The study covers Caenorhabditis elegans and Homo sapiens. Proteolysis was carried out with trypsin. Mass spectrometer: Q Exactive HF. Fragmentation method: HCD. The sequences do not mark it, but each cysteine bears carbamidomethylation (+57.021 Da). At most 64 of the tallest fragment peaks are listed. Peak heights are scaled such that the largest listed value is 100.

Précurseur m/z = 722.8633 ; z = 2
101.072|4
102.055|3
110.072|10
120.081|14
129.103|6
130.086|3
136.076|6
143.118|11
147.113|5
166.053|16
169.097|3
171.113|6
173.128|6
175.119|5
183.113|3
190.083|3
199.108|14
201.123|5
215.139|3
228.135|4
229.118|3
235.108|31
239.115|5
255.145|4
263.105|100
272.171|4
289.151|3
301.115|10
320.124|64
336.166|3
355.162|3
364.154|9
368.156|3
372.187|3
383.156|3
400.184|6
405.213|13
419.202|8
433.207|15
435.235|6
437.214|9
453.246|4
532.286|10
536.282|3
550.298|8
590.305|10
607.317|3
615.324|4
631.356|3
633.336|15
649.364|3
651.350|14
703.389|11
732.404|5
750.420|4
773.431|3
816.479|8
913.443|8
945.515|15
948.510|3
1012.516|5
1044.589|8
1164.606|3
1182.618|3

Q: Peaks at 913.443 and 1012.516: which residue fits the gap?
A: The two peaks differ by 99.073; this matches valine (V), residue mass 99.068.

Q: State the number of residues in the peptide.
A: Residues: 13.

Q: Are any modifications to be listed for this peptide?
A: Yes, it is modified: oxidation on M13.

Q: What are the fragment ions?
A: {"102.055": "y1-CH4SO", "110.072": "imm. H", "120.081": "imm. F", "143.118": "int. GI-CO", "166.053": "y1", "171.113": "int. GI", "199.108": "y2-CH4SO", "215.139": "int. TI", "235.108": "a2", "239.115": "int. TH", "263.105": "b2", "320.124": "b3", "336.166": "int. PTH", "364.154": "y3", "405.213": "a4", "433.207": "b4", "435.235": "int. VPTH", "437.214": "int. PTHT", "453.246": "int. THTI", "550.298": "int. PTHTI", "651.350": "y6-CH4SO", "913.443": "y8", "948.510": "y9-CH4SO", "1012.516": "y9", "1164.606": "b11-H2O", "1182.618": "b11"}

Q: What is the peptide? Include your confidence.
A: DFGIVPTHTITPM(ox) (confidence 98%)

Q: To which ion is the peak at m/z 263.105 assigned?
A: The peak at m/z 263.105 is b2: the first 2 residues (DF), charge 1+.

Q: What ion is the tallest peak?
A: Ion b2 is the peak at m/z 263.105: the first 2 residues (DF), charge 1+.

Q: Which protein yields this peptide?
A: Saccharopine dehydrogenase (aass-1, U4PFH6, Caenorhabditis elegans), residues 940 to 952.

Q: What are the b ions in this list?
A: b2, b3, b4 and b11.